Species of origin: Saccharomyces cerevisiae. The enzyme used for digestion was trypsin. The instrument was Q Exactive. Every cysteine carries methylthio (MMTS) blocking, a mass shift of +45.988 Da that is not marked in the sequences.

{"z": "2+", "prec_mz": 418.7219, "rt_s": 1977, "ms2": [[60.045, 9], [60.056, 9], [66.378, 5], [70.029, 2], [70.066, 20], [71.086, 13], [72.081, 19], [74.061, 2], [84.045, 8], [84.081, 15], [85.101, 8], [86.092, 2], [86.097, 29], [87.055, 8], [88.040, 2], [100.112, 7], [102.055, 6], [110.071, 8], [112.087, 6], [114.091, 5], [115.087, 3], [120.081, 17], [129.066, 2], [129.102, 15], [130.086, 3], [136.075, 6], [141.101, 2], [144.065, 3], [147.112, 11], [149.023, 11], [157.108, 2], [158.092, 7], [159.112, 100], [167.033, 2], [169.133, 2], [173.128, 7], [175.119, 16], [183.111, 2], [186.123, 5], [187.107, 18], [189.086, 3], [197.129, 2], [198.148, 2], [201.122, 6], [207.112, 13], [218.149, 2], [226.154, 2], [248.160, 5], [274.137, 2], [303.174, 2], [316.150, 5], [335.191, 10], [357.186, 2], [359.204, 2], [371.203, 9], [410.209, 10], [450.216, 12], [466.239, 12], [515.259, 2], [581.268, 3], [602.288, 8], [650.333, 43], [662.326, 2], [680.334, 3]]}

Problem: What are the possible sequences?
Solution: SVSIDSTK (almost certain, 99%)

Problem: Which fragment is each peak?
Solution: 60.045 a1, 72.081 Imm-V, 74.061 Imm-T, 84.081 Imm-K-NH3, 86.097 Imm-L/I, 88.040 Imm-D, 129.102 y1-H2O, 130.086 y1-NH3, 147.112 y1, 159.112 a2, 173.128 internal SI-CO, 183.111 internal SI-H2O, 187.107 b2, 189.086 internal ST, 201.122 internal SI, 248.160 y2, 274.137 b3, 316.150 internal SID, 335.191 y3, 410.209 parent-NH3^2+, 450.216 y4, 650.333 y6

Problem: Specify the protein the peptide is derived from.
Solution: Protein NSG2 (NSG2, P53898), residues 47 to 54.

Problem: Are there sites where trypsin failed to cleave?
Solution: None.